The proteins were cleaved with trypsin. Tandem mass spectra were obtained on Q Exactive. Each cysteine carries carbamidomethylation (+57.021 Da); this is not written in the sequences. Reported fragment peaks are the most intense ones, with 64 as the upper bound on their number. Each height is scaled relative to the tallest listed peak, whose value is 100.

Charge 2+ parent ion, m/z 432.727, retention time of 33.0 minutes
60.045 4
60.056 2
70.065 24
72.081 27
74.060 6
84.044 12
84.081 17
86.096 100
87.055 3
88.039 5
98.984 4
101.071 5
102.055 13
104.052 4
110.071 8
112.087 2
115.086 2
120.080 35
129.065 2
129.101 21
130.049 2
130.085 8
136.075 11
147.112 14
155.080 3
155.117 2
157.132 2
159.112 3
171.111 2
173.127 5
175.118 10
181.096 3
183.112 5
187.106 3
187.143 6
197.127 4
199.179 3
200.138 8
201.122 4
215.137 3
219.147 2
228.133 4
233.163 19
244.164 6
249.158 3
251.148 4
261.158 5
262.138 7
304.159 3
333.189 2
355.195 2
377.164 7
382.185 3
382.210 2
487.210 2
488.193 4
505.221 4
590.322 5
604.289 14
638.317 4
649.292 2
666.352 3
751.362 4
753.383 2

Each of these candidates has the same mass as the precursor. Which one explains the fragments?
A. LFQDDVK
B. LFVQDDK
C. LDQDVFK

Pick B, LFVQDDK. b and y ions that find a matching peak: 4 for A, 7 for B and 2 for C.

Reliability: 99%
Labelled peaks: 72.081 is imm. V; 84.044 is imm. Q-NH3; 84.081 is imm. K-NH3; 86.096 is imm. L/I; 88.039 is imm. D; 101.071 is imm. Q; 120.080 is imm. F; 129.101 is y1-H2O+; 130.085 is y1-NH3+; 147.112 is y1+; 200.138 is int(VQ-CO); 228.133 is int(VQ); 233.163 is a2+; 261.158 is b2+; 262.138 is y2+; 377.164 is y3+; 487.210 is y4-H2O+; 488.193 is y4-NH3+; 505.221 is y4+; 604.289 is y5+; 751.362 is y6+